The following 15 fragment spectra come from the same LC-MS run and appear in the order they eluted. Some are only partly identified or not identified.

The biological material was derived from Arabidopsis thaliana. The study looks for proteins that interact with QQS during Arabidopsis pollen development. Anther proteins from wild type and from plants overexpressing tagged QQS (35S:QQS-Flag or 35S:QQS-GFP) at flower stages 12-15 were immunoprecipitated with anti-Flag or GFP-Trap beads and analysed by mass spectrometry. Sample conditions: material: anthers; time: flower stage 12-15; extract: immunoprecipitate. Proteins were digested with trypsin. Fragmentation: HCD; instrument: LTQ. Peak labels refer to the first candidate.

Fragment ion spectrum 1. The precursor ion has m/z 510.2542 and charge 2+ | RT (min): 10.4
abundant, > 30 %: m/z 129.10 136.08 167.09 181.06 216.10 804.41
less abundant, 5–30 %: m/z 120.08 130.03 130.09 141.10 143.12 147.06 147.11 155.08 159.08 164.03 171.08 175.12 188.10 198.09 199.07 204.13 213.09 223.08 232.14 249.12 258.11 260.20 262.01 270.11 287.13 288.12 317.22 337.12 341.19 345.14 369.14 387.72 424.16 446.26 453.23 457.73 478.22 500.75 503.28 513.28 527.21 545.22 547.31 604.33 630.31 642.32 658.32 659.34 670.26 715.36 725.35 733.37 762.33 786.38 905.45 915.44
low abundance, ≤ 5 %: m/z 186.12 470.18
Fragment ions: 147.11 (y1 +K), 260.20 (y2 +I), 446.26 (y3 +E[Carbamidomethyl]), 503.28 (y4 +G), 604.33 (y5 +T), 733.37 (y6 +E), 804.41 (y7 +A), 216.10 (b2 +SQ), 287.13 (b3 +A), 129.10 (y1-18), 130.09 (y1-17), 715.36 (y6-18), 915.44 (y8-17), 457.73 (y8-18^2), 198.09 (b2-18), 199.07 (b2-17), 270.11 (b3-17), 188.10 (a2), 159.08 (int. TG), 288.12 (int. ETG), 345.14 (int. TGE[Carbamidomethyl])
Shortlist: {"SQAETGE[Carbamidomethyl]IK": "low", "SQAE[Carbamidomethyl]TGEIK": "very low"}
The site of the modification is ambiguous.
Observed mass: 1018.494 Da

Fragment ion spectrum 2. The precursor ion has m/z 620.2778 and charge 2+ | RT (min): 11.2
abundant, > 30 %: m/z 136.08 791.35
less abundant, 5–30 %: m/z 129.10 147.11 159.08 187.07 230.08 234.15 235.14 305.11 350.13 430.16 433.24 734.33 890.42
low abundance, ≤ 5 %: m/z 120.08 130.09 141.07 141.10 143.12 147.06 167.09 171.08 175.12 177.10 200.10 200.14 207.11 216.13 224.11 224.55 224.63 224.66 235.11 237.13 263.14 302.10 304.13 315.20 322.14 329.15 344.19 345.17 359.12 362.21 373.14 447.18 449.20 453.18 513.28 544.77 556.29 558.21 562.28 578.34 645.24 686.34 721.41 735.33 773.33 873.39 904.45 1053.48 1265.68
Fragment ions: 147.11 (y1 +K), 234.15 (y2 +S), 362.21 (y3 +Q), 433.24 (y4 +A), 562.28 (y5 +E), 734.33 (y6 +D[Carbamidomethyl]), 791.35 (y7 +G), 890.42 (y8 +V), 1053.48 (y9 +Y), 187.07 (b2 +DA), 350.13 (b3 +Y), 449.20 (b4 +V), 129.10 (y1-18), 130.09 (y1-17), 216.13 (y2-18), 344.19 (y3-18), 345.17 (y3-17), 773.33 (y7-18), 873.39 (y8-17), 159.08 (a2), 322.14 (a3), 200.10 (int. AQ), 230.08 (int. GD[Carbamidomethyl]), 235.14 (int. YV-28), 263.14 (int. YV), 302.10 (int. D[Carbamidomethyl]E), 329.15 (int. VGD[Carbamidomethyl]), 359.12 (int. GD[Carbamidomethyl]E), 373.14 (int. D[Carbamidomethyl]EA), 430.16 (int. GD[Carbamidomethyl]EA), 136.08 (immonium Y)
Shortlist: {"DAYVGD[Carbamidomethyl]EAQSK": "moderate"}
Observed mass: 1238.541 Da

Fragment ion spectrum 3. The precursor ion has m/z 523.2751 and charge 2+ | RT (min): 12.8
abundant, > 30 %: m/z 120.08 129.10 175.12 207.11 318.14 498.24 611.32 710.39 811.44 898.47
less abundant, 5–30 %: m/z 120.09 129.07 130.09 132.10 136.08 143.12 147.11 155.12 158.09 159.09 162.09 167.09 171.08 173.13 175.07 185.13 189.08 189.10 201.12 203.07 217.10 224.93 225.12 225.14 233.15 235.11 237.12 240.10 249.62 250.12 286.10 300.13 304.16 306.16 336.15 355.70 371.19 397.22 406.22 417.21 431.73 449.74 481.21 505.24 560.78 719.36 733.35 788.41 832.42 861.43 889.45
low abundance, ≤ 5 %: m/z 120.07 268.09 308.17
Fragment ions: 175.12 (y1 +R), 304.16 (y2 +E), 498.24 (y3 +H[Carbamidomethyl]), 611.32 (y4 +I), 306.16 (y4^2), 710.39 (y5 +V), 355.70 (y5^2), 811.44 (y6 +T), 406.22 (y6^2), 898.47 (y7 +S), 449.74 (y7^2), 235.11 (b2 +FS), 336.15 (b3 +T), 158.09 (y1-17), 481.21 (y3-17), 397.22 (y6-18^2), 217.10 (b2-18), 318.14 (b3-18), 417.21 (b4-18), 207.11 (a2), 171.08 (int. ST-18), 173.13 (int. TV-28), 189.08 (int. ST), 201.12 (int. TV), 308.17 (int. IH[Carbamidomethyl]), 120.08 (immonium F)
Shortlist: {"FSTVIH[Carbamidomethyl]ER": "moderate"}
Observed mass: 1044.536 Da

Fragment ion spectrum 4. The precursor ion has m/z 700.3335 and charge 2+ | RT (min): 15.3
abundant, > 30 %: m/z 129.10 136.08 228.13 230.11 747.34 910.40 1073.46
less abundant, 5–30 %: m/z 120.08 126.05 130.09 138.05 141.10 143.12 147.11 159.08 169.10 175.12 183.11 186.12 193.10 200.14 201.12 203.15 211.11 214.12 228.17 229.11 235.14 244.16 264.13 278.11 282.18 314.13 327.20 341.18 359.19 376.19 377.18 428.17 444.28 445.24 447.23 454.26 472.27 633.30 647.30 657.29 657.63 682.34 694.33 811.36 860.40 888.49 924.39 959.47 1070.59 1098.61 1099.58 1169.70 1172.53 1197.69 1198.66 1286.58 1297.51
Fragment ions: 175.12 (y1 +R), 376.19 (y4 +SGG), 447.23 (y5 +A), 747.34 (y7 +NE[Carbamidomethyl]), 910.40 (y8 +Y), 1073.46 (y9 +Y), 1172.53 (y10 +V), 1286.58 (y11 +N), 228.13 (b2 +IN), 327.20 (b3 +V), 211.11 (b2-17), 200.14 (a2), 159.08 (int. AS), 186.12 (int. NV-28), 214.12 (int. NV), 278.11 (int. YN), 377.18 (int. NVY), 136.08 (immonium Y)
Shortlist: {"INVYYNE[Carbamidomethyl]ASGGR": "moderate"}
Observed mass: 1398.652 Da

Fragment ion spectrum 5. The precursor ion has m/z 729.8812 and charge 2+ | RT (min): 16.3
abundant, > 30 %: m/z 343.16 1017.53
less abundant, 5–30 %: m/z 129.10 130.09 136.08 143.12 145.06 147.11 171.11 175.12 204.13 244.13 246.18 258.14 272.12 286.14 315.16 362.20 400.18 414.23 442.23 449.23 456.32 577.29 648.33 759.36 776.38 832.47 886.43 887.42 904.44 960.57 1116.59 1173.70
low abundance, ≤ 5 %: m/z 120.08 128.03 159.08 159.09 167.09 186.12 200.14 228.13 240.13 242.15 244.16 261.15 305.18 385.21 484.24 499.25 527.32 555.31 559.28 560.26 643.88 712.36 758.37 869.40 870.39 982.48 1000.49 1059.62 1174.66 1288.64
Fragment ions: 147.11 (y1 +K), 204.13 (y2 +G), 305.18 (y3 +T), 362.20 (y4 +G), 449.23 (y5 +S), 577.29 (y6 +Q), 648.33 (y7 +A), 776.38 (y8 +Q), 904.44 (y9 +Q), 1017.53 (y10 +I), 1116.59 (y11 +V), 228.13 (b2 +[Carbamidomethyl]-GL), 343.16 (b3 +D), 442.23 (b4 +V), 555.31 (b5 +I), 129.10 (y1-18), 130.09 (y1-17), 186.12 (y2-18), 559.28 (y6-18), 560.26 (y6-17), 758.37 (y8-18), 759.36 (y8-17), 886.43 (y9-18), 887.42 (y9-17), 1000.49 (y10-17), 200.14 (a2), 315.16 (a3), 414.23 (a4), 527.32 (a5), 145.06 (int. SG), 159.08 (int. GT), 242.15 (int. IQ)
Shortlist: {"[Carbamidomethyl]-GLDVIQQAQSGTGK": "low", "GLD[Carbamidomethyl]VIQQAQSGTGK": "low"}
The site of the modification is ambiguous.
Observed mass: 1457.748 Da

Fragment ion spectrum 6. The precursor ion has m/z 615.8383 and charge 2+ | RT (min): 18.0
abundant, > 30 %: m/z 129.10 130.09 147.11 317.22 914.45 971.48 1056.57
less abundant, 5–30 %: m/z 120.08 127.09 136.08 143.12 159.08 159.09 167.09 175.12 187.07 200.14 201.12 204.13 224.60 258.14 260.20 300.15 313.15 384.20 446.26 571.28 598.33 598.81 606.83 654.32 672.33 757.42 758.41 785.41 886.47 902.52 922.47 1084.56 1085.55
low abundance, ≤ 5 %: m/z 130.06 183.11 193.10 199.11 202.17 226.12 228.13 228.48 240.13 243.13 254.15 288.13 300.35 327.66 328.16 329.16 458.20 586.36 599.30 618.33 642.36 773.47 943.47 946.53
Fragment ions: 147.11 (y1 +K), 260.20 (y2 +I), 317.22 (y3 +G), 446.26 (y4 +E), 773.47 (y7 +LTL), 902.52 (y8 +E), 329.16 (b2 +RD[Carbamidomethyl]), 458.20 (b3 +E), 571.28 (b4 +L), 672.33 (b5 +T), 785.41 (b6 +L), 914.45 (b7 +E), 971.48 (b8 +G), 1084.56 (b9 +I), 129.10 (y1-18), 130.09 (y1-17), 654.32 (b5-18), 327.66 (b5-18^2), 384.20 (b6-18^2), 757.42 (a6), 886.47 (a7), 1056.57 (a9), 606.83 (prec-18^2), 159.08 (int. EG-28), 187.07 (int. EG), 243.13 (int. EL), 300.15 (int. LEG)
Shortlist: {"RD[Carbamidomethyl]ELTLEGIK": "low", "[Carbamidomethyl]-RDELTLEGIK": "very low"}
The site of the modification is ambiguous.
Observed mass: 1229.662 Da

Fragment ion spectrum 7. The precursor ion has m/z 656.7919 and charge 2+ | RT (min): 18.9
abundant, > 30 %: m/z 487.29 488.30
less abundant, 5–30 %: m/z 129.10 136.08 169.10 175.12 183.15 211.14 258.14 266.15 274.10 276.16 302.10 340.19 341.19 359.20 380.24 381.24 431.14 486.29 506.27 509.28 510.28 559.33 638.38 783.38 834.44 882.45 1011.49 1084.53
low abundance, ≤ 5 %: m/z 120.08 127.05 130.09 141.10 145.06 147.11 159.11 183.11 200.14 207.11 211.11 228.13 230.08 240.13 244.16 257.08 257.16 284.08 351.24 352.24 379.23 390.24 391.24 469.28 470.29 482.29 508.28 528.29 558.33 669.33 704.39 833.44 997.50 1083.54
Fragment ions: 175.12 (y1 +R), 359.20 (y3 +PS), 506.27 (y4 +F), 669.33 (y5 +Y), 783.38 (y6 +N), 882.45 (y7 +V), 1011.49 (y8 +E), 302.10 (b2 +[Carbamidomethyl]-DE), 431.14 (b3 +E), 341.19 (y3-18), 284.08 (b2-18), 145.06 (a1), 274.10 (a2), 120.08 (immonium F), 136.08 (immonium Y)
Shortlist: {"[Carbamidomethyl]-DEEVNYFPSR": "very low", "DE[Carbamidomethyl]EVNYFPSR": "very low", "D[Carbamidomethyl]EEVNYFPSR": "very low"}
The site of the modification is ambiguous.
Observed mass: 1311.569 Da

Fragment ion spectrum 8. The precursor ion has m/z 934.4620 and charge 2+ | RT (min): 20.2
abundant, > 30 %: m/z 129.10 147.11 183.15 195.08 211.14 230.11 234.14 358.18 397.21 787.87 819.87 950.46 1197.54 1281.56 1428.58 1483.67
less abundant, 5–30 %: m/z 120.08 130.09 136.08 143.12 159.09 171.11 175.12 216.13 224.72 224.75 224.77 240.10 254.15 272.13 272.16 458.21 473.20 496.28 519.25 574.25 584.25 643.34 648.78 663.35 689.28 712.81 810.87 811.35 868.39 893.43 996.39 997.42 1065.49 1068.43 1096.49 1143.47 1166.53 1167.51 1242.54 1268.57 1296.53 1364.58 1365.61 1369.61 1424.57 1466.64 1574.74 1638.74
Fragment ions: 175.12 (y1 +R), 519.25 (y4 +TEN), 811.35 (y6 +YE), 997.42 (y7 +E[Carbamidomethyl]), 1096.49 (y8 +V), 1197.54 (y9 +T), 1268.57 (y10 +A), 1369.61 (y11 +T), 1483.67 (y12 +N), 171.11 (b2 +GI), 272.16 (b3 +T), 1466.64 (y12-17), 254.15 (b3-18), 143.12 (a2), 136.08 (immonium Y)
Shortlist: {"GITINTATVE[Carbamidomethyl]YETENR": "very low", "GITINTATVEYE[Carbamidomethyl]TENR": "very low"}
The site of the modification is ambiguous.
Observed mass: 1866.909 Da

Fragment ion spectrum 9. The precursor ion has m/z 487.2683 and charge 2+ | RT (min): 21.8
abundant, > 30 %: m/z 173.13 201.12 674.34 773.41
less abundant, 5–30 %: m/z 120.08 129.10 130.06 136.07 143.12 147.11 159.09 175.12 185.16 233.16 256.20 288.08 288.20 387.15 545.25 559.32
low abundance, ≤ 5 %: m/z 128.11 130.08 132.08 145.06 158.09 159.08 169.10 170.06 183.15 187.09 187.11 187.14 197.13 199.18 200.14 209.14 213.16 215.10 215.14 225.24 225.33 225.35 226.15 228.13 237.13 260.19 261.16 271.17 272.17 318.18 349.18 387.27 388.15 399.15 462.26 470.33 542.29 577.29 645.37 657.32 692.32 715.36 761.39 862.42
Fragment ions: 175.12 (y1 +R), 288.20 (y2 +L), 387.27 (y3 +V), 559.32 (y4 +D[Carbamidomethyl]), 674.34 (y5 +D), 773.41 (y6 +V), 201.12 (b2 +SL), 158.09 (y1-17), 271.17 (y2-17), 542.29 (y4-17), 657.32 (y5-17), 173.13 (a2), 185.16 (int. LV-28), 187.11 (int. VD-28), 213.16 (int. LV), 215.10 (int. VD), 288.08 (int. DD[Carbamidomethyl]), 387.15 (int. VDD[Carbamidomethyl])
Shortlist: {"SLVDD[Carbamidomethyl]VLR": "moderate"}
Observed mass: 972.522 Da

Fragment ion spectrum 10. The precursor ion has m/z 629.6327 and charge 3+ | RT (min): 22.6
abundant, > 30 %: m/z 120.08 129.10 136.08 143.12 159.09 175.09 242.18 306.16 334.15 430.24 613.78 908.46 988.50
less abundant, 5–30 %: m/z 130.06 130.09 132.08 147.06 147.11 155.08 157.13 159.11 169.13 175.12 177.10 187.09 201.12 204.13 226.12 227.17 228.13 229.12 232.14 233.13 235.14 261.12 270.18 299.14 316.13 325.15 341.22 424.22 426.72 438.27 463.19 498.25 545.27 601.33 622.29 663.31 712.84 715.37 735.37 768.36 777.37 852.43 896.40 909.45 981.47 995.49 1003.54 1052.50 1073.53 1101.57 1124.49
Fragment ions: 175.12 (y1 +R), 232.14 (y2 +G), 430.24 (y4 +PT), 545.27 (y5 +D), 715.37 (y7 +GI), 852.43 (y8 +H), 426.72 (y8^2), 995.49 (y9 +E[Methyl]), 498.25 (y9^2), 613.78 (y11^2 +C[Carbamidomethyl]A), 663.31 (y12^2 +V), 712.84 (y13^2 +V), 777.37 (y14^2 +E), 334.15 (b2 +FW), 463.19 (b3 +E), 768.36 (y14-18^2), 306.16 (a2), 120.08 (immonium F), 159.09 (immonium W)
Shortlist: {"FWEVVC[Carbamidomethyl]AE[Methyl]HGIDPTGR": "high"}
Precursor mass error: -1.0 ppm | Observed mass: 1885.876 Da

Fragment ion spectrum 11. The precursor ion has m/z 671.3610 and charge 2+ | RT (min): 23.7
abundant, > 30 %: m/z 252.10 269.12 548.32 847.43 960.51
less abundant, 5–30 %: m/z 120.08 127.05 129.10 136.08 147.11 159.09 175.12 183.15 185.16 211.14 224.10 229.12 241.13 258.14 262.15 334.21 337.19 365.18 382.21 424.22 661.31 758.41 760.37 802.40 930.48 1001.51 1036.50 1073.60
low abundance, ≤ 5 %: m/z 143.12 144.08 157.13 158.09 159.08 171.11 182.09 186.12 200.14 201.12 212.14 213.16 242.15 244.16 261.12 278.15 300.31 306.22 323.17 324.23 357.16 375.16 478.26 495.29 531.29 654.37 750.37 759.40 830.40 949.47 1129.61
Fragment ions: none made
Shortlist: unknown
Observed mass: 1340.707 Da

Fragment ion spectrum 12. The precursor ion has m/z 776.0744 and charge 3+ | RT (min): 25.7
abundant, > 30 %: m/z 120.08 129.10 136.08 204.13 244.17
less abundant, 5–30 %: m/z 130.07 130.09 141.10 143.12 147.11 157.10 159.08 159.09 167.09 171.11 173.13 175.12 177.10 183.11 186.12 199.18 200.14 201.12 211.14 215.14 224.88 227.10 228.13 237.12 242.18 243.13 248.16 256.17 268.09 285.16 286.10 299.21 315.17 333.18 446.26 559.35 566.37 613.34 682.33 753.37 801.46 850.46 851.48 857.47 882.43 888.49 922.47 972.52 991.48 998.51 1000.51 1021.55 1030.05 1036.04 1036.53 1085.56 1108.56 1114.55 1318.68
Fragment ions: 147.11 (y1 +K), 204.13 (y2 +G), 333.18 (y3 +E), 167.09 (y3^2), 446.26 (y4 +L), 559.35 (y5 +L), 801.46 (y7 +LE), 888.49 (y8 +S), 1318.68 (y14), 922.47 (y18^2), 1000.51 (y20^2 +GV), 1036.04 (y21^2 +A), 1085.56 (y22^2 +V), 157.10 (b2 +VG), 256.17 (b3 +V), 130.09 (y1-17), 186.12 (y2-18), 315.17 (y3-18), 129.10 (a2), 228.13 (int. GVA), 285.16 (int. GVAG)
Shortlist: {"VGVAGVMSH[Carbamidomethyl]ISTGGGASLELLEGK": "moderate", "VGVAGVM[Carbamidomethyl]SHISTGGGASLELLEGK": "very low"}
The site of the modification is ambiguous.
Observed mass: 2325.201 Da

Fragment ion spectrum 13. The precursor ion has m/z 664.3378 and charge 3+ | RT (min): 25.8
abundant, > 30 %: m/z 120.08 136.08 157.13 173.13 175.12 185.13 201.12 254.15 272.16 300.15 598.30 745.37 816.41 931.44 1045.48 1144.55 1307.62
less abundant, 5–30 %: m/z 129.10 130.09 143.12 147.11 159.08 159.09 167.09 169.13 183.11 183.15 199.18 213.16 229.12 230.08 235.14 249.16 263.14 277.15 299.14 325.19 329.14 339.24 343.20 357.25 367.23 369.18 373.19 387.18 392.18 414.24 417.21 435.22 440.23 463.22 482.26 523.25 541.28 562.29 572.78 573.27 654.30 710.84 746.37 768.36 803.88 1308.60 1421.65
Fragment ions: 175.12 (y1 +R), 440.23 (y3 +AH[Carbamidomethyl]), 541.28 (y4 +T), 598.30 (y5 +G), 745.37 (y6 +F), 373.19 (y6^2), 816.41 (y7 +A), 931.44 (y8 +D), 1045.48 (y9 +N), 523.25 (y9^2), 1144.55 (y10 +V), 572.78 (y10^2), 1307.62 (y11 +Y), 654.30 (y11^2), 710.84 (y12^2 +L), 768.36 (y13^2 +D), 803.88 (y14^2 +A), 185.13 (b2 +LA), 272.16 (b3 +S), 254.15 (b3-18), 367.23 (b4-18), 157.13 (a2), 159.08 (int. AS), 173.13 (int. SL-28), 183.11 (int. SL-18), 201.12 (int. SL), 229.12 (int. DL), 230.08 (int. ND), 235.14 (int. YV-28), 249.16 (int. LY-28), 263.14 (int. YV), 277.15 (int. LY), 300.15 (int. LAD), 329.14 (int. VND), 343.20 (int. ASLA), 387.18 (int. SLAD), 392.18 (int. DLY), 463.22 (int. ADLY), 120.08 (immonium F), 136.08 (immonium Y)
Shortlist: {"LASLADLYVNDAFGTAH[Carbamidomethyl]R": "moderate"}
Observed mass: 1989.992 Da

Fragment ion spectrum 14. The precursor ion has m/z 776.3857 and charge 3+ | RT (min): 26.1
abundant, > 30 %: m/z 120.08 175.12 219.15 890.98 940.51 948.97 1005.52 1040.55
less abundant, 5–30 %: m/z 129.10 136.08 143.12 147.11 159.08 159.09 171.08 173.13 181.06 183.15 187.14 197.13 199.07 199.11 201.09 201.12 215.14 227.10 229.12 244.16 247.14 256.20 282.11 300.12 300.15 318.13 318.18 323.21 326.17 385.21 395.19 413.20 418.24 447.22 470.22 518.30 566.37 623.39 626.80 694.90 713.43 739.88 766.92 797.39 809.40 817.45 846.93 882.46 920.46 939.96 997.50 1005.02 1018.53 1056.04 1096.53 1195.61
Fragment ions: 175.12 (y1 +R), 418.24 (y3 +KD), 626.80 (y9^2), 739.88 (y11^2 +LL), 797.39 (y12^2 +D), 846.93 (y13^2 +V), 920.46 (y14^2 +F), 948.97 (y15^2 +G), 1005.52 (y16^2 +L), 1056.04 (y17^2 +T), 318.13 (b3 +EST), 939.96 (y15-18^2), 199.07 (b2-18), 300.12 (b3-18), 413.20 (b4-18), 470.22 (b5-18), 187.14 (int. TL-28), 197.13 (int. TL-18), 201.12 (int. DL-28), 215.14 (int. TL), 219.15 (int. FV-28), 229.12 (int. DL), 247.14 (int. FV), 318.18 (int. LGF), 120.08 (immonium F), 136.08 (immonium Y)
Shortlist: {"ESTLGFVDLLRDD[Carbamidomethyl]YVEKDR": "very low", "ESTLGFVDLLRD[Carbamidomethyl]DYVEKDR": "very low"}
The site of the modification is ambiguous.
Observed mass: 2326.135 Da

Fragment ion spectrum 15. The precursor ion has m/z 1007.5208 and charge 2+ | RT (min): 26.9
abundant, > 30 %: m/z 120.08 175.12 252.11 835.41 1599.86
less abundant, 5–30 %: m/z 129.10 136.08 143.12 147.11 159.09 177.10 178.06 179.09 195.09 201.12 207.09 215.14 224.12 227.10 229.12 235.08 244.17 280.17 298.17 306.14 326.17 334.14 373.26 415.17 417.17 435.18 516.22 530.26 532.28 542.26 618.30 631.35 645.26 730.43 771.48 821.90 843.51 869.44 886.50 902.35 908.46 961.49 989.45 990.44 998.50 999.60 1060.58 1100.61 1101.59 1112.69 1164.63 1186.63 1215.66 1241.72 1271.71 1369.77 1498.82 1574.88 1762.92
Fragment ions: 175.12 (y1 +R), 373.26 (y3 +VV), 771.48 (y7), 886.50 (y8 +D), 1241.72 (y11 +ELI), 1369.77 (y13 +GA), 1498.82 (y14 +E), 1599.86 (y15 +T), 1762.92 (y16 +Y), 252.11 (b2 +[Carbamidomethyl]-GH), 415.17 (b3 +Y), 516.22 (b4 +T), 645.26 (b5 +E), 224.12 (a2), 998.50 (prec-18^2), 136.08 (immonium Y)
Shortlist: {"[Carbamidomethyl]-GHYTEGAELIDAVLDVVR": "low", "GH[Carbamidomethyl]YTEGAELIDAVLDVVR": "very low"}
The site of the modification is ambiguous.
Observed mass: 2013.027 Da